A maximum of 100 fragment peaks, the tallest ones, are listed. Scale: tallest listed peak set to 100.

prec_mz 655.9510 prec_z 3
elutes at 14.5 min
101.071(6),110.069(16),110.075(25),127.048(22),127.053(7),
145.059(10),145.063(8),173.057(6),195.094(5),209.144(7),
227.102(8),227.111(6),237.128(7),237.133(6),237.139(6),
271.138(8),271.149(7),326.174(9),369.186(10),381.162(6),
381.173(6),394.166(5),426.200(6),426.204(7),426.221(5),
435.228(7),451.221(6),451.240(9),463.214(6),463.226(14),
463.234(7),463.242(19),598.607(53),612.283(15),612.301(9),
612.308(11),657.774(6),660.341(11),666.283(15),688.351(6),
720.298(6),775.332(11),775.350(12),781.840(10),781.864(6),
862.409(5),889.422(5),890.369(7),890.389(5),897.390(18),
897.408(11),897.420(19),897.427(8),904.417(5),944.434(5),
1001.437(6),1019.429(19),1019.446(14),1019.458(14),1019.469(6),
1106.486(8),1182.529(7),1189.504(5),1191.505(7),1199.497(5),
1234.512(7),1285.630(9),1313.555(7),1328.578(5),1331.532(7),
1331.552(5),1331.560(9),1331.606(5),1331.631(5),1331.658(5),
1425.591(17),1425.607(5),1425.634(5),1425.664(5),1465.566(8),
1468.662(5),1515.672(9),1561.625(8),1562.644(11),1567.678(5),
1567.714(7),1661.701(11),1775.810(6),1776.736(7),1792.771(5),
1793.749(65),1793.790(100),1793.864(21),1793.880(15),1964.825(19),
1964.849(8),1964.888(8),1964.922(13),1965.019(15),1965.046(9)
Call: GDPEVHPQSEDYWGHVN
Reliability: 0.99
Also possible: none in contention
Elemental formula: C86H116N24O30
Error: +1.1 ppm
Matched intensity: 36%
Cleavages seen: 12 of 16
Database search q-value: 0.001
Measured neutral mass: 1964.831 Da
Stretches of unproven order: G1-D2, P3-E4, H15-N17
Identified fragments: immonium Q (101.071), immonium H (110.069), a2 (145.059), b2 (173.057), internal PEV (326.174), y3 (369.186), internal WGH (381.162), y4 (426.204), internal PEVH (463.226), y15+++ (598.607), y5 (612.283), y11-NH3++ (657.774), y11++ (666.283), y6 (775.350), y7 (890.389), y15++ (897.390), y8-H2O (1001.437), y8 (1019.429), y9 (1106.486), b11 (1191.505), y10 (1234.512), y11-H2O (1313.555), y11 (1331.560), y12 (1468.662), y13 (1567.678), y15-H2O (1775.810), y15-NH3 (1776.736), y15 (1793.790)

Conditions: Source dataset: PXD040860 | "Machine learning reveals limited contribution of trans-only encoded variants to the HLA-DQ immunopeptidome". The sample was obtained from Homo sapiens. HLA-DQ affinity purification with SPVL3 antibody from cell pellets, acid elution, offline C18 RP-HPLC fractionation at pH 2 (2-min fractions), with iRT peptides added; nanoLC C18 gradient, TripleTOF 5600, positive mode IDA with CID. Recorded for this sample: run type: fraction series; strain: IHW09023; material: HLA-homozygous B lymphoblastoid cells; medium: RPMI with 15% fetal bovine serum and sodium pyruvate; extract: HLA-DQ-bound peptides (SPVL3 antibody affinity eluate); fraction: RP-HPLC fraction 19. Note that the peptides were measured with no protease digestion. Data were collected on TripleTOF 5600.